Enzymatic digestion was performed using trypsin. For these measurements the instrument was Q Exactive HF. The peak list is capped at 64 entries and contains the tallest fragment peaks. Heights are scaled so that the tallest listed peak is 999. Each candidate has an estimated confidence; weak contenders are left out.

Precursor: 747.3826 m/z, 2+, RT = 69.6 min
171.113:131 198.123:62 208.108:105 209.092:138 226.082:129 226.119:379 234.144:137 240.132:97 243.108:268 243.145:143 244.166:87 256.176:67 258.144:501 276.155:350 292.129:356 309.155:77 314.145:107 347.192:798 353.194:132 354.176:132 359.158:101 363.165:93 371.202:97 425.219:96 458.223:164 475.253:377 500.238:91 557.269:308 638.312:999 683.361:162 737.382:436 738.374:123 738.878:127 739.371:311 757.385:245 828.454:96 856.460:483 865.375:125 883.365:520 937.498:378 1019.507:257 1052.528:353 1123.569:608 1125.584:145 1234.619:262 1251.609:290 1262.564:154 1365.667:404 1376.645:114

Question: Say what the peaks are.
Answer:
- y2 +EK, 276.155
- y3 +A, 347.192
- y4 +Q, 475.253
- y5 +Y, 638.312
- y6 +V, 737.382
- y8 +SL, 937.498
- y9 +D, 1052.528
- y10 +A, 1123.569
- y11 +Q, 1251.609
- y12 +N, 1365.667
- b2 +KN, 243.145
- b3 +Q, 371.202
- b5 +AD, 557.269
- b7 +SL, 757.385
- b8 +V, 856.460
- b9 +Y, 1019.507
- y2-H2O, 258.144
- y4-NH3, 458.223
- b2-NH3, 226.119
- b3-H2O, 353.194
- b3-NH3, 354.176
- b4-NH3, 425.219
- b6-NH3++, 314.145
- b7-H2O, 739.371
- a8, 828.454
- precursor-H2O++, 738.374
- precursor-NH3++, 738.878
- internal-NQ, 243.108
- internal-YQ, 292.129
- internal-YQA, 363.165

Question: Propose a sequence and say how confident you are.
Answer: KNQADSLVYQAEK
ID confidence: 99%